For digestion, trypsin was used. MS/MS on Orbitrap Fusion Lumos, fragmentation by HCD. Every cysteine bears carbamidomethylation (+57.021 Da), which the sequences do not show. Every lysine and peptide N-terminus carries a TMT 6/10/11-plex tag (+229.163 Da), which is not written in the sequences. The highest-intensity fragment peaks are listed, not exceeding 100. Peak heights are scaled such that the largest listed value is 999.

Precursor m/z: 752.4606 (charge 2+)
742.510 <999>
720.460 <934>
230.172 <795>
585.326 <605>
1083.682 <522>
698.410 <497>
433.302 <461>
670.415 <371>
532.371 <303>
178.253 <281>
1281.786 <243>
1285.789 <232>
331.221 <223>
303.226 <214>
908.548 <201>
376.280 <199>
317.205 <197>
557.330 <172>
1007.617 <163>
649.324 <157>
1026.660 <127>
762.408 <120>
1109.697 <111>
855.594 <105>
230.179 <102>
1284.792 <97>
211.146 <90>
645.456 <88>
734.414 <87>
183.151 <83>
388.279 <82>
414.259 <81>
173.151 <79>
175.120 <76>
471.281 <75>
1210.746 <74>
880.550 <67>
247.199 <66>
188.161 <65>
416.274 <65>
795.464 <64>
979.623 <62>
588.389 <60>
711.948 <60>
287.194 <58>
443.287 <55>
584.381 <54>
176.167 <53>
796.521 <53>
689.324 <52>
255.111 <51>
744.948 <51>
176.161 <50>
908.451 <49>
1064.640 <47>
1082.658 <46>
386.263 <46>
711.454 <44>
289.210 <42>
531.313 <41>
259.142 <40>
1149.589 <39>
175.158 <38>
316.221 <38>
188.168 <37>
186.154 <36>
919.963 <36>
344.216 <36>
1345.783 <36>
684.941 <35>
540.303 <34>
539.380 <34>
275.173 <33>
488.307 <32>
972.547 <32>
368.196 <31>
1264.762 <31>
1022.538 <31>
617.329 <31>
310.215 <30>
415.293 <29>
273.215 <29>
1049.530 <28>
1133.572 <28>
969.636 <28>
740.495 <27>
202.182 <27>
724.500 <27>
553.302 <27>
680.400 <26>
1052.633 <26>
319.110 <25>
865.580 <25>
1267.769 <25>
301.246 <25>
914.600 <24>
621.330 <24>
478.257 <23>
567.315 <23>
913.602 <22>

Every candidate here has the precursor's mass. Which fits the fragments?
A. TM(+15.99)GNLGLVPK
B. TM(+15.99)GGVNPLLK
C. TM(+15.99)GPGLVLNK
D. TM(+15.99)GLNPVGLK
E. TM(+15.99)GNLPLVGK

Answer: E

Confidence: confident, 99%
Peak assignments: 230.17 = intact tag; 303.23 = a(1); 310.22 = int PLV; 319.11 = int M(+15.99)GN; 331.22 = b(1); 376.28 = y(1); 414.26 = b(2)-CH4SO; 415.29 = y(2)-H2O; 416.27 = y(2)-NH3; 433.30 = y(2); 471.28 = b(3)-CH4SO; 478.26 = b(2); 532.37 = y(3); 585.33 = b(4)-CH4SO; 621.33 = a(4); 645.46 = y(4); 649.32 = b(4); 698.41 = b(5)-CH4SO; 720.46 = prec-CH4SO(2+); 734.41 = a(5); 742.51 = y(5); 762.41 = b(5); 795.46 = b(6)-CH4SO; 855.59 = y(6); 908.55 = b(7)-CH4SO; 969.64 = y(7); 972.55 = b(7); 1007.62 = b(8)-CH4SO; 1026.66 = y(8); 1064.64 = b(9)-CH4SO; 1109.70 = y(9)-CH4SO